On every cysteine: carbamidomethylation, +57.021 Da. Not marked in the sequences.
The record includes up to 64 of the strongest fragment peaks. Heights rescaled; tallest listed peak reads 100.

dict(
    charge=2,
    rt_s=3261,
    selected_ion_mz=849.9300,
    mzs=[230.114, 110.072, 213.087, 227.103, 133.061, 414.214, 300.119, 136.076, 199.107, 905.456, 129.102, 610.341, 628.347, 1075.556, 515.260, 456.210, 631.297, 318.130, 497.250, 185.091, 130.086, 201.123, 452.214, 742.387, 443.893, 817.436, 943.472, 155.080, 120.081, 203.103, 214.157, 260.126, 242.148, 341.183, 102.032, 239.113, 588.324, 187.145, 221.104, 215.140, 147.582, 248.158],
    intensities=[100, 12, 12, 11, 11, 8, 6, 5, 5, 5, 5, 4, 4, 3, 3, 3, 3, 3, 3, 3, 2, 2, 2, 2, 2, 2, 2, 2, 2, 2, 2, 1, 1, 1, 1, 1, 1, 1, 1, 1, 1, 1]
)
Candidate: YLHTLYNLGPAPEPN
Conf.: 0.99
Mods: none
Precursor mass error: +2.4 ppm
Cleavages seen: 8 of 14
Measured neutral mass: 1697.845 Da
Termini: one end was not made by the enzyme
Marked peaks:
133.061 y1
230.114 y2
456.210 y4
414.214 b3
515.260 b4
628.347 b5
905.456 b7
1075.556 b9
213.087 y2-NH3
497.250 b4-H2O
610.341 b5-H2O
155.080 internal GP
187.145 internal TL-CO
199.107 internal PE-CO
215.140 internal TL
221.104 internal HT-H2O
227.103 internal PE
239.113 internal HT
110.072 imm H
136.076 imm Y

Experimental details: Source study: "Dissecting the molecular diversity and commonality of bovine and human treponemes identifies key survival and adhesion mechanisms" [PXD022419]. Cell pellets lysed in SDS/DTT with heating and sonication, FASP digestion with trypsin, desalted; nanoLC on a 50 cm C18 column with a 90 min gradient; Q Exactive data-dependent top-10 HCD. Sample details: material: cell pellet. Enzyme: trypsin. Acquired on Q Exactive.